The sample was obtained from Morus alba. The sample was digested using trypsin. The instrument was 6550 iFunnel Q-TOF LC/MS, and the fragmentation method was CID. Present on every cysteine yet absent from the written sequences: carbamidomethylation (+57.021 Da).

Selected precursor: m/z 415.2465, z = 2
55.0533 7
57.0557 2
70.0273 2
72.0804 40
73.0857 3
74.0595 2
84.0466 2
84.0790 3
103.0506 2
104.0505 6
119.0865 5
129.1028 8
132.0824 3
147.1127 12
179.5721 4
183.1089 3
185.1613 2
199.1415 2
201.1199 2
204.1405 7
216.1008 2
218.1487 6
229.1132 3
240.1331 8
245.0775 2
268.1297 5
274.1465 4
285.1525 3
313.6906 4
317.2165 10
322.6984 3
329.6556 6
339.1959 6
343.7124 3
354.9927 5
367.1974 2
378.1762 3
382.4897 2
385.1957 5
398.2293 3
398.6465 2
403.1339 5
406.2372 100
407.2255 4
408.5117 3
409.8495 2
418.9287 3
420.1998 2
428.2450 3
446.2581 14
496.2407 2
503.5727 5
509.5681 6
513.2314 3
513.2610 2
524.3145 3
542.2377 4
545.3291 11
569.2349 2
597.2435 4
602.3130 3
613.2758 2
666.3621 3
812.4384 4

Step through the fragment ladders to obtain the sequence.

The precursor ion (m/z 415.2465, charge 2+) has a neutral mass of 828.478 Da.

y ladder (C-terminus first), start = water + proton (19.018):
y1 147.1127: +128.0949 = K
y2 218.1487: +71.0360 = A
y3 317.2165: +99.0678 = V
y4 446.2581: +129.0416 = E
y5 545.3291: +99.0710 = V
Step from the last y ion to MH+: 284.16 = possibly Q + R (order not shown)

b series, N-terminal end first, starting from the mass of a proton (1.007):
b? 285.1525: +284.1452 = possibly F + H, or Q + R (order not shown)
b? 513.2610: +228.1085 = possibly D + L/I, or E + V, or M + P (order not shown)
Last b ion to MH+ minus water: 298.21 = an unresolved gap

Reading, N- to C-terminus: <gap 284.1452>VEVAK (unresolved stretches are given as masses).

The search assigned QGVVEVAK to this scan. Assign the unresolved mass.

284.1452 = QGV (calculated 284.148)
The peptide's calculated mass is 828.471 Da.

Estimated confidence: fairly high
Fragment ions: p-18^2+ = 406.24, imm(V) = 72.08, y4 = 446.26, y1 = 147.11, y5 = 545.33, y3 = 317.22, y1-18 = 129.10, y2 = 218.15, b3-17 = 268.13, y6-18^2+ = 313.69, y6^2+ = 322.70, imm(K-17) = 84.08, y4-18 = 428.25, b3 = 285.15, b4-17 = 367.20, int(VV) = 199.14, b5-17 = 496.24, b5 = 513.26, y2-17 = 201.12